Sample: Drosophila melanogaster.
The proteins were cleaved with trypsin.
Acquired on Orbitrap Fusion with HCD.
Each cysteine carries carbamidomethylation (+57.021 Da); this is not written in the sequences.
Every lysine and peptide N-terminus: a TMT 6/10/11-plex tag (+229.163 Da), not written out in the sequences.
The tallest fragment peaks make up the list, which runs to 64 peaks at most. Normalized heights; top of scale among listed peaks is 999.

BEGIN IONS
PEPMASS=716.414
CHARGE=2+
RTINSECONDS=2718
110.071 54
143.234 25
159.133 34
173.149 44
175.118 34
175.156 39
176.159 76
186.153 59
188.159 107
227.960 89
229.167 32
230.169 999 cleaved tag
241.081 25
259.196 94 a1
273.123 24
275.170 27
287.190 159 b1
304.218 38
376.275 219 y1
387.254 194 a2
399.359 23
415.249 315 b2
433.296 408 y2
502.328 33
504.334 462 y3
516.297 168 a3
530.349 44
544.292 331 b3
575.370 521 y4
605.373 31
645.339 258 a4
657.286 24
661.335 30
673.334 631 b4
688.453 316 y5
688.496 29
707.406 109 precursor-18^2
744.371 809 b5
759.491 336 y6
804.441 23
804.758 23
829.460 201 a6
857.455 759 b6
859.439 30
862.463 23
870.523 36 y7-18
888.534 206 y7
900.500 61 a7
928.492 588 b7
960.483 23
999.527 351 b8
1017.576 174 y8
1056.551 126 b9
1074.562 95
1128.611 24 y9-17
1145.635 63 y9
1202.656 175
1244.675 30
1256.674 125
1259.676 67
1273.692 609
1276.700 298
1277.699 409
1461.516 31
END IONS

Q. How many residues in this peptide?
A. It has 10 residues.

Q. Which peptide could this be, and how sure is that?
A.
* GQEEALAAGK | 99%

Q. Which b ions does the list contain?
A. b1, b2, b3, b4, b5, b6, b7, b8 and b9.